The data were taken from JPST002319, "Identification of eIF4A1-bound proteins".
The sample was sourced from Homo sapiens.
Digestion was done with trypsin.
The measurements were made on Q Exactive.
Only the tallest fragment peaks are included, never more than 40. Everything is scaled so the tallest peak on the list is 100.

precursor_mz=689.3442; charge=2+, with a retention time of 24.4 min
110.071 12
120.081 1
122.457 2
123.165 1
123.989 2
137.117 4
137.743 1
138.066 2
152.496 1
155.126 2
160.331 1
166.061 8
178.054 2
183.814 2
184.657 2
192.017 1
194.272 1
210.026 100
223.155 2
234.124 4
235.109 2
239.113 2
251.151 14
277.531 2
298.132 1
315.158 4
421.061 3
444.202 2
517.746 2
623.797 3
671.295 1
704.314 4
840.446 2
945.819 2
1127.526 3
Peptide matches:
1) IHTGEK[+8.0142]PYEC[+57.0215]K[+8.0142] 0.50
2) LHTGEK[+8.0142]PYEC[+57.0215]K[+8.0142] 0.50
Ions assigned for the leading candidate: 110.071 [imm(H)], 137.117 [y1-H2O], 155.126 [y1], 223.155 [a2], 251.151 [b2], 298.132 [y2-NH3], 315.158 [y2], 444.202 [y3], 623.797 [y10-H2O 2+], 704.314 [y5], 1127.526 [y9]